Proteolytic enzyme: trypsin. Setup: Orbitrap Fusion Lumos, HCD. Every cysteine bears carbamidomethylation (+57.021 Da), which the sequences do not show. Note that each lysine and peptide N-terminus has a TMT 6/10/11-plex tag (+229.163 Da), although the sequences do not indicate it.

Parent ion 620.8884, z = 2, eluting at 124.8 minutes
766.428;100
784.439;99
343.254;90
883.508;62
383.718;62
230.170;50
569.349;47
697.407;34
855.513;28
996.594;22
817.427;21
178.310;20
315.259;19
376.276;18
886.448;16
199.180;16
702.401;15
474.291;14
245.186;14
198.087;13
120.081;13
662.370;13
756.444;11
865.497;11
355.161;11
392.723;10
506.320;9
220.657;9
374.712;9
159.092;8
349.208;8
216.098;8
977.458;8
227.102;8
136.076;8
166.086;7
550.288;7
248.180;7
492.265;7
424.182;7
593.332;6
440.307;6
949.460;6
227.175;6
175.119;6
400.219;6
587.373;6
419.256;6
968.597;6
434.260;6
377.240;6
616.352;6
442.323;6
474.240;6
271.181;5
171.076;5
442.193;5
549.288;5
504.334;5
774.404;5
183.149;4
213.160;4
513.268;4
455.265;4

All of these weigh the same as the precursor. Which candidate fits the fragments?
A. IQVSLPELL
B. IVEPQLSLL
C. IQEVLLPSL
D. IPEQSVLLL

Result: D, IPEQSVLLL. How many b and y ions does each candidate match? 3 for A, 4 for B, 1 for C and 8 for D.

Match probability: 99%
Ions assigned: 245.186 y2, 343.254 b1, 440.307 b2, 569.349 b3, 697.407 b4, 784.439 b5, 883.508 b6, 996.594 b7, 227.175 y2-H2O, 766.428 b5-H2O, 865.497 b6-H2O, 315.259 a1, 756.444 a5, 855.513 a6, 968.597 a7, 198.087 internal QS-H2O, 213.160 internal VL, 216.098 internal QS, 227.102 internal PE, 355.161 internal PEQ, 442.193 internal PEQS, 230.170 whole tag